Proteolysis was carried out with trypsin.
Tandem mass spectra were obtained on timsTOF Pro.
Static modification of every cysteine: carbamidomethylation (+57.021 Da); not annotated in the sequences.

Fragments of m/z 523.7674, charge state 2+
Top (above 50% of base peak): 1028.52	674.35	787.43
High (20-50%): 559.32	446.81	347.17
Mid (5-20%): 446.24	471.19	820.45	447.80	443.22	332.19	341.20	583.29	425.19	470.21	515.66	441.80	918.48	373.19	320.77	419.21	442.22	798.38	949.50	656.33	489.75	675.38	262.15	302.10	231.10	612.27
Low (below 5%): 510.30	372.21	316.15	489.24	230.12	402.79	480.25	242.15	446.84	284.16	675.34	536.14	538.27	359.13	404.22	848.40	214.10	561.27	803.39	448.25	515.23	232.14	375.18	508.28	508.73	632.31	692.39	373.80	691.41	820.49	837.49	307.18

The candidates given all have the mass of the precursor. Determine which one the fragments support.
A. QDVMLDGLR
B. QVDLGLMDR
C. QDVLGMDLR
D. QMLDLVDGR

Candidate D. Matching b and y ions: 1 for A, 1 for B, 1 for C and 8 for D.

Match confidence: 99%
Peak identities:
232.14 → y2
347.17 → y3
446.24 → y4
559.32 → y5
674.35 → y6
787.43 → y7
918.48 → y8
373.19 → b3
656.33 → y6-H2O
470.21 → b4-H2O
471.19 → b4-NH3
583.29 → b5-H2O
443.22 → internal DLVD